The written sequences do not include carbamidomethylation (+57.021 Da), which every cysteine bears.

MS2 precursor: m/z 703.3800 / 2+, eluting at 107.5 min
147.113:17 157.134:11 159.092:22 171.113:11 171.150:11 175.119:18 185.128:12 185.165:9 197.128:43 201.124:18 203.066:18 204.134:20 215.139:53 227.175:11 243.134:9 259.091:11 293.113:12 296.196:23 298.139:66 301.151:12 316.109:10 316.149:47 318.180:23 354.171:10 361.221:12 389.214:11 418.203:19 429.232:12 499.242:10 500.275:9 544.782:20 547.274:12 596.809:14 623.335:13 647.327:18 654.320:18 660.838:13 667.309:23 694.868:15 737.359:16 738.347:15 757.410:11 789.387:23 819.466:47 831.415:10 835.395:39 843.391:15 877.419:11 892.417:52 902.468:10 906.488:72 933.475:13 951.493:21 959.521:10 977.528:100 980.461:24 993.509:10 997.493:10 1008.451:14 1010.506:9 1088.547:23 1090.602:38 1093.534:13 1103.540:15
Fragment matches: y1+ = 147.113, y5+ = 623.335, y7+ = 819.466, y8+ = 906.488, y9+ = 977.528, y10+ = 1090.602, b2+ = 203.066, b3+ = 316.149, b4+ = 429.232, b5+ = 500.275, y9-H2O+ = 959.521, b3-H2O+ = 298.139, parent-NH3++ = 694.868
Best hit: DSLLASPVAEYLK (prob. 0.99)
Modifications: none; Monoisotopic mass: 1404.7500 Da; Precursor mass error: -3.3 ppm; Explained intensity: 35%; Backbone bonds with an ion: 7 of 12; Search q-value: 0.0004; From protein: Adenylyl cyclase-associated protein (Cap1, G3HN88); Observed mass: 1404.745 Da

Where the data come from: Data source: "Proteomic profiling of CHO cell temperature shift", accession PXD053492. The analysed material came from Cricetulus griseus. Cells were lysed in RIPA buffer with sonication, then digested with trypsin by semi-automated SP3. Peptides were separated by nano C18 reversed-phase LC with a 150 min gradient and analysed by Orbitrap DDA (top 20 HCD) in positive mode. The sample: strain: CHO-K1 (monoclonal antibody producing); material: cells; medium: SFM-II; treatment: 37 °C (no shift). Peptides were produced with trypsin as the protease. Instrument: Orbitrap Eclipse (fragmentation by HCD).